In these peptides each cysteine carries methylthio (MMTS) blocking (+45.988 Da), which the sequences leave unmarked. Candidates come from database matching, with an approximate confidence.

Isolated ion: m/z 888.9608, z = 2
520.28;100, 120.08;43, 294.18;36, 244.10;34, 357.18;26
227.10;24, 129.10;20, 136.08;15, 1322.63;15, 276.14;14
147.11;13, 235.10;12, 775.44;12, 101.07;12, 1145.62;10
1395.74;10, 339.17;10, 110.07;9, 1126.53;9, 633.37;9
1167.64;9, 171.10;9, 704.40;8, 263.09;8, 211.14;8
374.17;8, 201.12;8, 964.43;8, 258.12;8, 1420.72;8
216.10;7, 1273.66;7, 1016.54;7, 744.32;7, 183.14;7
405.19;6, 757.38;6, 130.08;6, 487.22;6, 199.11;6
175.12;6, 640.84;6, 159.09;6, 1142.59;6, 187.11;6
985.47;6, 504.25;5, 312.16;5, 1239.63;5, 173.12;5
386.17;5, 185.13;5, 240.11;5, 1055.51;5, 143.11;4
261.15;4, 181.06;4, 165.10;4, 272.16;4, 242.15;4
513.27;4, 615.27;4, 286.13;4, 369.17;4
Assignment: QDIFQEQLAAIPEFK (near certain)
Molecular formula: C82H125N19O25
Precursor mass error: -1.3 ppm
Explained intensity: 57%
Protein: Coatomer subunit gamma (COPG2, A0A8V0XLV1)
Observed mass: 1775.907 Da
Fragment ions: y(4) 520.28, imm. F 120.08, y(2) 294.18, b(2) 244.10, b(3) 357.18, int(PE) 227.10, y(7) 775.44, a(1) 101.07, y(10) 1145.62, b(3)-H2O 339.17, y(5) 633.37, y(6) 704.40, int(IP) 211.14, int(PEF) 374.17, a(2) 216.10, y(11) 1273.66, b(6)-NH3 744.32, b(4)-NH3 487.22, b(8)-NH3 985.47, b(4) 504.25, b(11)-H2O 1239.63, int(QEQ) 386.17, b(9)-H2O 1055.51, int(QL) 242.15, b(5)-NH3 615.27

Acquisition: This sample is of Gallus gallus origin. Sample details: strain: specific-pathogen-free White Leghorn; material: spleen; time: 4 days post-infection. The proteins were cleaved with trypsin. For these measurements the instrument was Q Exactive.